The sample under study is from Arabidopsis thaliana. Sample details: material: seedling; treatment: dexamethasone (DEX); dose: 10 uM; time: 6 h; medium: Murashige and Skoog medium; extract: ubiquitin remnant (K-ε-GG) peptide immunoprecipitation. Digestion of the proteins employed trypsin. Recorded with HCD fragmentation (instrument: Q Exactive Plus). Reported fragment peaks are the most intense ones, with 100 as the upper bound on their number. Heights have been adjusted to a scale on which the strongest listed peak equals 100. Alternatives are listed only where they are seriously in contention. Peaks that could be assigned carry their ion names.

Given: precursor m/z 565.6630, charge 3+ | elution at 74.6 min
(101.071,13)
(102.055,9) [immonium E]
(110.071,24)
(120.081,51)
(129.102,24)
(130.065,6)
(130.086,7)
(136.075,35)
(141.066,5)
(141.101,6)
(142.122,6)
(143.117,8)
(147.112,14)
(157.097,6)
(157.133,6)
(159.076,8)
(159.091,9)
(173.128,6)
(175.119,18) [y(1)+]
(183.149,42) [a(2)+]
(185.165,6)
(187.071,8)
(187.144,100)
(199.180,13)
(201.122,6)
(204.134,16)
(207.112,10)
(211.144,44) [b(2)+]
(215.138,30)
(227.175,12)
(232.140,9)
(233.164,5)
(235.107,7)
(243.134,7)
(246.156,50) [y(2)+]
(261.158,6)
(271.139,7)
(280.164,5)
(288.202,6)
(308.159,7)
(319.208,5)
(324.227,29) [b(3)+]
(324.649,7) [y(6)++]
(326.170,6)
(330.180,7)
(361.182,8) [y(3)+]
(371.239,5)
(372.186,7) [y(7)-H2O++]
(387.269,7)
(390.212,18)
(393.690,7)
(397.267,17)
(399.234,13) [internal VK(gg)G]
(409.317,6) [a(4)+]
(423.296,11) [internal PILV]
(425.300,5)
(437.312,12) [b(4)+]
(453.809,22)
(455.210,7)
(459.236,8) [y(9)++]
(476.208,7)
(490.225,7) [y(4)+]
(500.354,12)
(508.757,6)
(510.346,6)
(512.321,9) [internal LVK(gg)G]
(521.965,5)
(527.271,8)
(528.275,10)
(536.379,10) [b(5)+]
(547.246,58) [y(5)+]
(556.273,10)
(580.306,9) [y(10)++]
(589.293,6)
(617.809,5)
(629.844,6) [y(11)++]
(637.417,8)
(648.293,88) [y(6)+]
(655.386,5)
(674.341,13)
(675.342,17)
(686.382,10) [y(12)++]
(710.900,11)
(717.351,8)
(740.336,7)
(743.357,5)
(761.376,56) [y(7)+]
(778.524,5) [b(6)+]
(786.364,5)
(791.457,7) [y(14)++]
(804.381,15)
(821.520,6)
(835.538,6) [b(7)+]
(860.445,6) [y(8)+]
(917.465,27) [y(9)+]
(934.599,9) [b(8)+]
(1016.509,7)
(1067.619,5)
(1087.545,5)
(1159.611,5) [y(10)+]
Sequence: LPILVK(gg)GVLTGEDAR, 99%
PTMs: a diglycine remnant of ubiquitin on K6; Elemental formula: C75H131N21O23; Monoisotopic mass: 1693.9727 Da; Precursor error: -3.2 ppm; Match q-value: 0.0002; Residues whose order the peaks leave open: none